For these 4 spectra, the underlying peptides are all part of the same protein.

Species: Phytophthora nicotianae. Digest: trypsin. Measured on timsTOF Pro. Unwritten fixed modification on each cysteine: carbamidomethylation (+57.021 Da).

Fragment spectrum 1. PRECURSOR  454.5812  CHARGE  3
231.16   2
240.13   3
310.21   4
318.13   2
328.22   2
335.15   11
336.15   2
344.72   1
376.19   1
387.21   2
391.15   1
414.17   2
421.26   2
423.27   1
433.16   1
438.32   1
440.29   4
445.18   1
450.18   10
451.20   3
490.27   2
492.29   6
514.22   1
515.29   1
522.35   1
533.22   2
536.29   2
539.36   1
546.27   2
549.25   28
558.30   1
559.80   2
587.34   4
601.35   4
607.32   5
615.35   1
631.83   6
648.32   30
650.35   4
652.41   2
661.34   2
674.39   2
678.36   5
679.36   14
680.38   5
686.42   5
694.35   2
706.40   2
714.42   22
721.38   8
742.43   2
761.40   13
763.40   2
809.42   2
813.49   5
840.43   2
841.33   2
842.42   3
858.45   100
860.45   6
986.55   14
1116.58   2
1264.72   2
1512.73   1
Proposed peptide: VFEKPIVVDCR (99%)
Ion assignments:
| m/z | ion |
|---|---|
| 335.15 | y2 |
| 450.18 | y3 |
| 549.25 | y4 |
| 648.32 | y5 |
| 761.40 | y6 |
| 858.45 | y7 |
| 986.55 | y8 |
| 558.30 | y9++ |
| 631.83 | y10++ |
| 376.19 | b3 |
| 601.35 | b5 |
| 714.42 | b6 |
| 813.49 | b7 |
| 318.13 | y2-NH3 |
| 433.16 | y3-NH3 |
| 686.42 | a6 |

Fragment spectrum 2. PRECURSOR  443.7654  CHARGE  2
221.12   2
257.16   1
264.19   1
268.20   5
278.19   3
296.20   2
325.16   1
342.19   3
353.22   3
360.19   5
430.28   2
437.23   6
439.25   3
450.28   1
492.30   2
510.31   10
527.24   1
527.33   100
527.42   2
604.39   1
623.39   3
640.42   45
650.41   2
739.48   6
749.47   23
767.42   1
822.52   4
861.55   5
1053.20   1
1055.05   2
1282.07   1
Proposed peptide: M(ox)VIPAALR (99%)
Ion assignments:
| m/z | ion |
|---|---|
| 430.28 | y4 |
| 527.33 | y5 |
| 640.42 | y6 |
| 739.48 | y7 |
| 360.19 | b3 |
| 510.31 | y5-NH3 |
| 623.39 | y6-NH3 |
| 296.20 | b3-CH4SO |

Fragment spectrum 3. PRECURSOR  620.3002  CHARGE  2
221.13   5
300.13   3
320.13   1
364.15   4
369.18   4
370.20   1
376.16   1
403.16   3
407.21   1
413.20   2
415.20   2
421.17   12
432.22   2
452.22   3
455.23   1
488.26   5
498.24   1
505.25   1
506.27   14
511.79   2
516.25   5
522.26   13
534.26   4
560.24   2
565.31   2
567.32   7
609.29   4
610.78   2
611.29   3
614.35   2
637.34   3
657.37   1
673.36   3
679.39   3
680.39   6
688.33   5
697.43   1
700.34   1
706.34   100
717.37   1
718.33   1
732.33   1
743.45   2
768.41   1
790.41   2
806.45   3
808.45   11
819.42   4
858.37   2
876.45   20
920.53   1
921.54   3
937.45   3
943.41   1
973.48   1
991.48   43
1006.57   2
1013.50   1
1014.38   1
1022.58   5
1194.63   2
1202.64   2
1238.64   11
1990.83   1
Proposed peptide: TFDGIPSPYDK (99%)
Ion assignments:
| m/z | ion |
|---|---|
| 522.26 | y4 |
| 609.29 | y5 |
| 706.34 | y6 |
| 819.42 | y7 |
| 876.45 | y8 |
| 991.48 | y9 |
| 364.15 | b3 |
| 421.17 | b4 |
| 534.26 | b5 |
| 688.33 | y6-H2O |
| 403.16 | b4-H2O |
| 516.25 | b5-H2O |
| 700.34 | b7-H2O |
| 221.13 | a2 |
| 506.27 | a5 |
| 611.29 | prec-H2O++ |
| 560.24 | internal PSPYD |

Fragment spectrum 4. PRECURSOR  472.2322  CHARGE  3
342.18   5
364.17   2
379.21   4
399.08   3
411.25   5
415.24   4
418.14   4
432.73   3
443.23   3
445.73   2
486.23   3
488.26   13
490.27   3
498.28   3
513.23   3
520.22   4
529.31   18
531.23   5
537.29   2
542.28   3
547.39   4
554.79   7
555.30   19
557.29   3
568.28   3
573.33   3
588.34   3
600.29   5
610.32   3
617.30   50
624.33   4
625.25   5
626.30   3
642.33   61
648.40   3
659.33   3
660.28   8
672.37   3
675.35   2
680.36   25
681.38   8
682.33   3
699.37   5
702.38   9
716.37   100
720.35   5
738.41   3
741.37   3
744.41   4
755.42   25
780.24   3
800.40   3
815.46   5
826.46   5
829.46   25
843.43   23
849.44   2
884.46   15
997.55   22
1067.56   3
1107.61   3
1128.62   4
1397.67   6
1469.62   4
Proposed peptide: CEQLEISGSHVR (99%)
Ion assignments:
| m/z | ion |
|---|---|
| 411.25 | y3 |
| 498.28 | y4 |
| 555.30 | y5 |
| 642.33 | y6 |
| 755.42 | y7 |
| 884.46 | y8 |
| 997.55 | y9 |
| 418.14 | b3 |
| 531.23 | b4 |
| 537.29 | y5-H2O |
| 624.33 | y6-H2O |
| 490.27 | y9-H2O++ |
| 1107.61 | y10-H2O |
| 554.79 | y10-NH3++ |
Probable second peptide in the scan: LLVEAQNR (2+, m/z 471.77): y4 488.26, y5 617.30, y6 716.37, y7 829.46

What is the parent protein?
Ribosomal protein L13 (AM587_10011751, W2JUG3).

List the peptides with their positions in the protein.
VFEKPIVVDCR (2-12), CEQLEISGSHVR (38-49), TFDGIPSPYDK (104-114), MVIPAALR (118-125).

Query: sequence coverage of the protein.
42 out of 203 residues (21%).